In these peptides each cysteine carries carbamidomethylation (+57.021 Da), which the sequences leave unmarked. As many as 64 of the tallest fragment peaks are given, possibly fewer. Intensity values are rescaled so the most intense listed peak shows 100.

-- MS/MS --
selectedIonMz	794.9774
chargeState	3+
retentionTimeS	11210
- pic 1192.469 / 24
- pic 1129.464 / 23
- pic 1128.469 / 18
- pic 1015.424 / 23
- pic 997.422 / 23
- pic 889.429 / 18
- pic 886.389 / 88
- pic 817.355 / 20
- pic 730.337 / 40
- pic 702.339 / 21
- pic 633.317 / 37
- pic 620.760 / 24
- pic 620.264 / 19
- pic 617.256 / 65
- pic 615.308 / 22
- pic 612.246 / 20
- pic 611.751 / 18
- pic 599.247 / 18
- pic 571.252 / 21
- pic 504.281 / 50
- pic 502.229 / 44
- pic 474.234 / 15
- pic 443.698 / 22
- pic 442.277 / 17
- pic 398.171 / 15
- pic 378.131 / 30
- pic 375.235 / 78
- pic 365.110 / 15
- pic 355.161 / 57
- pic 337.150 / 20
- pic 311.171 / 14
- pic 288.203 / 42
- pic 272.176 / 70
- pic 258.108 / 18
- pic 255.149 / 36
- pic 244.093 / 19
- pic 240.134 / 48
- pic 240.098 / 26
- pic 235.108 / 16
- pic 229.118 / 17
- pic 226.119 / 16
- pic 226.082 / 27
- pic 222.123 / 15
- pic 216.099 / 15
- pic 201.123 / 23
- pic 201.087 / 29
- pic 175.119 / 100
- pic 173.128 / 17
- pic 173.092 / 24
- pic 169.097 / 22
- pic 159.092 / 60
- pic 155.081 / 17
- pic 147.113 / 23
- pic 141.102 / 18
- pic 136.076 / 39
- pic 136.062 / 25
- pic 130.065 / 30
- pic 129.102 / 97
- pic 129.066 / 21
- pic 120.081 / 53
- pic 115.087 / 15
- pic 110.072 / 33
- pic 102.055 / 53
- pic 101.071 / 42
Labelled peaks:
175.12 → y1
288.20 → y2
375.24 → y3
504.28 → y4
633.32 → y5
240.13 → b2
355.16 → b3
502.23 → b4
617.26 → b5
730.34 → b6
615.31 → y5-H2O
222.12 → b2-H2O
337.15 → b3-H2O
599.25 → b5-H2O
474.23 → a4
378.13 → int. DFD
101.07 → Q immonium
102.06 → E immonium
120.08 → F immonium
Ranked matches:
* [-17.0265]-QKDFDIAEQNES[+79.9663]S[+79.9663]DEESLR [90%]
Modified residues: cyclisation to pyroglutamate on the N-terminus, phosphorylation on S12 and phosphorylation on S13
Calculated monoisotopic mass: 2381.8938 Da
Taxon: Homo sapiens
Neutral mass: 2381.910 Da
Order taken from the database: Q1-K2, A7-D14

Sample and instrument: Biological source: Homo sapiens. Sample details: health: multiple myeloma; strain: AMO-1; extract: phosphopeptide enrichment (Fe3+-IMAC). Cleavage enzyme: trypsin. Instrument: Q Exactive Plus, HCD.